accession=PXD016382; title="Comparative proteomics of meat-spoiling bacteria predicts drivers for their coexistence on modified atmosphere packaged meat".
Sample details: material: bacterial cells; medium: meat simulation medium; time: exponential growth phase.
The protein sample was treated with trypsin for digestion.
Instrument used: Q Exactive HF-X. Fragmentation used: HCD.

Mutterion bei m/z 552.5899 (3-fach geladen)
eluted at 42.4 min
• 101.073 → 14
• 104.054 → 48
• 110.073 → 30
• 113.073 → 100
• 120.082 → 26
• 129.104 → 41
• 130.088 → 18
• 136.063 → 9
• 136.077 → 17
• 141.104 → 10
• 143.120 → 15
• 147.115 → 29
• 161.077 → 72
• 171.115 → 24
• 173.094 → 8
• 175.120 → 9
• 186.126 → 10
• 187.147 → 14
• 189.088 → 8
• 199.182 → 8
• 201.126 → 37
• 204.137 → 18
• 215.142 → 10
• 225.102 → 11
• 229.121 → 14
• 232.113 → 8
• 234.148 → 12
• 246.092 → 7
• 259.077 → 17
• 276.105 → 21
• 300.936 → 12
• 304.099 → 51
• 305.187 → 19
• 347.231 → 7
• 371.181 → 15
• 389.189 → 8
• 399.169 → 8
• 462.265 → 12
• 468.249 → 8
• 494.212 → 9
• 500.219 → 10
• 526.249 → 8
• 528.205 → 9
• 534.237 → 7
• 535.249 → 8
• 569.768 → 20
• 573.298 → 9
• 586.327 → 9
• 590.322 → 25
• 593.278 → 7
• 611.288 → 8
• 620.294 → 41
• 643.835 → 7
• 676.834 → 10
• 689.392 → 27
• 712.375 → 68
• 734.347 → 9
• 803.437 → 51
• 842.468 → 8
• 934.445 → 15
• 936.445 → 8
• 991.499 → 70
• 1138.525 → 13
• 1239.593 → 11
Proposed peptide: (+57.02)-MDITSDSHPFYTGK 80%
Measured neutral mass: 1654.748 Da
Matched peaks:
161.077	a1
712.375	y6
304.099	b2
104.054	imm. M
620.294	y11^2
129.104	y1-H2O
201.126	internal-DI-CO
110.073	imm. H
147.115	y1
120.082	imm. F
276.105	a2
569.768	y10^2
305.187	y3
130.088	y1-NH3
204.137	y2
136.077	imm. Y
187.147	internal-IT-CO
229.121	internal-DI
1138.525	y10
225.102	internal-SH
1239.593	y11
676.834	y12^2
186.126	y2-H2O
500.219	b4-H2O
215.142	internal-IT
734.347	y13^2
611.288	y11-H2O^2
468.249	y4
189.088	internal-TS
389.189	a3
399.169	b3-H2O
526.249	y9^2